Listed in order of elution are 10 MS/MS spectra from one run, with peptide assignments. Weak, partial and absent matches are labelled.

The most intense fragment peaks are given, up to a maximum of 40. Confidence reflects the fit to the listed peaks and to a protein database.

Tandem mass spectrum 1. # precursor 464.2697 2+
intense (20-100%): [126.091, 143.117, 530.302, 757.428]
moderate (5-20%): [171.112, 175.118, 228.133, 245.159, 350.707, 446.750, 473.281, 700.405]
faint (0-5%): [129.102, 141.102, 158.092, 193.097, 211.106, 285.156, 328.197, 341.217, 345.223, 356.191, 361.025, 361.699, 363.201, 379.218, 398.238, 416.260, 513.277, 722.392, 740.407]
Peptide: no peptide assigned

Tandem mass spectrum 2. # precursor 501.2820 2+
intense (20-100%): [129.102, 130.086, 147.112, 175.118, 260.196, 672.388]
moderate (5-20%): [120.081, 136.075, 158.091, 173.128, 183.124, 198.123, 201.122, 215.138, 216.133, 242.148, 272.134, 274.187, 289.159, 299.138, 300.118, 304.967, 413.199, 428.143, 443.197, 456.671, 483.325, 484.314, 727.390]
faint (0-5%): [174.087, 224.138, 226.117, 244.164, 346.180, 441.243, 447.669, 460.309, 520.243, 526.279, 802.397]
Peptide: NSKPDSLLK [likely]
Ions assigned: y1-H2O = 129.102; y1-NH3 = 130.086; y1 = 147.112; a2 = 174.087; y2 = 260.196; int PDS = 300.118; y4 = 460.309; y6 = 672.388

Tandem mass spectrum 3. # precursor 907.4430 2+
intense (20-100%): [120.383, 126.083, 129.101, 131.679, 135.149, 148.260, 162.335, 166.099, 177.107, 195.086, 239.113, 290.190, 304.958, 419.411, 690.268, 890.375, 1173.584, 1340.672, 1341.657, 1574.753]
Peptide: unassigned

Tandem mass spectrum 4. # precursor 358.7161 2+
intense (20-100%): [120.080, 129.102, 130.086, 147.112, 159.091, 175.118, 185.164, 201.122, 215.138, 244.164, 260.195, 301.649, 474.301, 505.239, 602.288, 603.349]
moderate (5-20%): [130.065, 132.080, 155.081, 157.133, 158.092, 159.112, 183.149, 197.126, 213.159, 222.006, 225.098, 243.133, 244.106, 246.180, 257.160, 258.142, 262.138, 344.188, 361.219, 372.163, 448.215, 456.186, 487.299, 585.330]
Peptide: no reliable match

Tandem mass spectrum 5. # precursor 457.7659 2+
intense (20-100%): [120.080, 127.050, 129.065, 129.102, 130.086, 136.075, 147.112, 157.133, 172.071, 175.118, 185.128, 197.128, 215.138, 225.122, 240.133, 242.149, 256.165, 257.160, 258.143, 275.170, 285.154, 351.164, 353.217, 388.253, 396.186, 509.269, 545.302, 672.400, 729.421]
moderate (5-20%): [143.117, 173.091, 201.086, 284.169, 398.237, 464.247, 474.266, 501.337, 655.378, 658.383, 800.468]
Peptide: ELGNIIQK [probable]
Modifications: none
Calculated mass: 913.5233 Da
Precursor error: -6.6 ppm
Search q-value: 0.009
Order not shown by the fragments: E1-L2, G3-N4
Ions assigned: y1-H2O = 129.102; y1-NH3 = 130.086; y1 = 147.112; a2 = 215.138; b2-H2O = 225.122; y2-H2O = 257.160; y2-NH3 = 258.143; y2 = 275.170; int LGN = 285.154; y3 = 388.253; b4-H2O = 396.186; int LGNI = 398.237; y4 = 501.337; b5-H2O = 509.269; y6-NH3 = 655.378; y6 = 672.400

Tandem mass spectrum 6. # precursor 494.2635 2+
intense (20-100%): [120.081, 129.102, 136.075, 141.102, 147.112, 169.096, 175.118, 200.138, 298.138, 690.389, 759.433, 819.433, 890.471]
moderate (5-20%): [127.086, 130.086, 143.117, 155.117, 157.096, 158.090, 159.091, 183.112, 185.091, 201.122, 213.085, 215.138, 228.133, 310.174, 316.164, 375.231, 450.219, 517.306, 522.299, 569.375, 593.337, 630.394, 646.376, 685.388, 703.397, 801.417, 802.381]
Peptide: unassigned

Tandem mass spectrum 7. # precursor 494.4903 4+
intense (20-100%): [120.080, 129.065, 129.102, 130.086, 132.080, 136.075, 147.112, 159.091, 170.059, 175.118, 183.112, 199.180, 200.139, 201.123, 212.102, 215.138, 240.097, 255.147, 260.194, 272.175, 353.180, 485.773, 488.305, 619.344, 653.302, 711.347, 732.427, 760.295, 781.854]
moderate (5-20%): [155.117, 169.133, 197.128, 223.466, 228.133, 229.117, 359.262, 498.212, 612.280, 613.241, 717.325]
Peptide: WILEQTSHMEERPYR [probable]
Modifications: none
Calculated mass: 1973.9418 Da
Precursor error: -4.9 ppm
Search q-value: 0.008
Protein match: Alpha/beta-tubulin-N-acetyltransferase 9 (Nat9, Q3UG98)
Protein positions: 185-199
Order not shown by the fragments: W1-L3, T6-Y14
Ions assigned: imm(Y) = 136.075; imm(W) = 159.091; y1 = 175.118; a2 = 272.175; y10++ = 653.302; y11++ = 717.325; y12++ = 781.854

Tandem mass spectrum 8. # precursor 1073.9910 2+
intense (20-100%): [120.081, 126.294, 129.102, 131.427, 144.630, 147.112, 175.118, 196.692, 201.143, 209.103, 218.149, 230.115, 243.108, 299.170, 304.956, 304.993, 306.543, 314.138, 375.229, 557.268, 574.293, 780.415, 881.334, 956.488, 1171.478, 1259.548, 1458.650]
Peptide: none found

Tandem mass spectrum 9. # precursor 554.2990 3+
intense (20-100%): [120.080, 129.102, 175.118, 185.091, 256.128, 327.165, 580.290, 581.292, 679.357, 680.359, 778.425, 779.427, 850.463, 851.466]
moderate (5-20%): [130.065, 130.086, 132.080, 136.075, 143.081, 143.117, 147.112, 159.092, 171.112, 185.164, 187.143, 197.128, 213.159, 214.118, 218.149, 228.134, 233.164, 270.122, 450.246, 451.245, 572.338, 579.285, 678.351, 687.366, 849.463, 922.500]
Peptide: unassigned

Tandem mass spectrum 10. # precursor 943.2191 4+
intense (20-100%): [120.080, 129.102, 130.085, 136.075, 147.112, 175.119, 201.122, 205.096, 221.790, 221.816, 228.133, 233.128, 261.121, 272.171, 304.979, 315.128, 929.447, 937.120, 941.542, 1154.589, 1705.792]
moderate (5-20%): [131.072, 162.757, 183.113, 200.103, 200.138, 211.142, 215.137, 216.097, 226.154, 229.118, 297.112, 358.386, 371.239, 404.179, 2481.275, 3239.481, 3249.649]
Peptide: no peptide assigned

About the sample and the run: The sample was taken from Mus musculus. Proteomic profiling of mouse male germ cells isolated at nine sub-stages of spermatogenesis, from spermatogonia through meiosis to round spermatids. Each sample's peptides were split into five high-pH fractions and each fraction was analysed three times. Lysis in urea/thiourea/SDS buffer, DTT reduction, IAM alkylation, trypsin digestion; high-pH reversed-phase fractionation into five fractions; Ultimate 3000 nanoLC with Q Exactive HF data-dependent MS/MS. Sample details: material: male germ cells; fraction: fraction 2. Proteins were digested with trypsin. Spectra from Q Exactive HF, fragmentation method HCD.